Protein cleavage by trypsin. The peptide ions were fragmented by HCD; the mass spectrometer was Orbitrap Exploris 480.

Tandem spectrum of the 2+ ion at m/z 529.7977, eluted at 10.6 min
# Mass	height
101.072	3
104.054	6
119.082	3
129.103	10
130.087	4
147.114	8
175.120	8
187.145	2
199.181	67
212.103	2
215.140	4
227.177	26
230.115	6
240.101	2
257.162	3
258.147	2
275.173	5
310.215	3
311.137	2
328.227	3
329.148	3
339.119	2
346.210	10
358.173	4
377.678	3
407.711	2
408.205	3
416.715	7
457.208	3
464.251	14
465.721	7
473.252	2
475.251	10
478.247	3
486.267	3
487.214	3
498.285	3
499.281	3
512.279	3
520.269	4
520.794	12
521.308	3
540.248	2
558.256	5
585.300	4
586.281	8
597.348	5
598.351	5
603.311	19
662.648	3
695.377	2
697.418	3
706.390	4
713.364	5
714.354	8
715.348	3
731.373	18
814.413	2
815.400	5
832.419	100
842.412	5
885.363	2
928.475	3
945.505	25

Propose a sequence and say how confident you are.
ILTQQEAQK
Chance of being right: 0.99

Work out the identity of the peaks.
147.114 (y1); 275.173 (y2); 346.210 (y3); 475.251 (y4); 603.311 (y5); 731.373 (y6); 832.419 (y7); 416.715 (y7²⁺); 945.505 (y8); 473.252 (y8²⁺); 227.177 (b2); 328.227 (b3); 129.103 (y1-H2O); 130.087 (y1-NH3); 257.162 (y2-H2O); 258.147 (y2-NH3); 585.300 (y5-H2O); 586.281 (y5-NH3); 713.364 (y6-H2O); 714.354 (y6-NH3); 814.413 (y7-H2O); 815.400 (y7-NH3); 407.711 (y7-H2O²⁺); 408.205 (y7-NH3²⁺); 928.475 (y8-NH3); 464.251 (y8-H2O²⁺); 310.215 (b3-H2O); 695.377 (b6-H2O); 199.181 (a2); 520.794 (prec-H2O²⁺); 187.145 (int. LT-CO); 212.103 (int. TQ-H2O); 215.140 (int. LT); 230.115 (int. TQ); 311.137 (int. QEA-H2O); 329.148 (int. QEA); 358.173 (int. TQQ); 457.208 (int. QQEA); 487.214 (int. TQQE); 101.072 (imm(Q))

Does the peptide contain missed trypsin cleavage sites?
No site was missed.

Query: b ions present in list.
b2 and b3.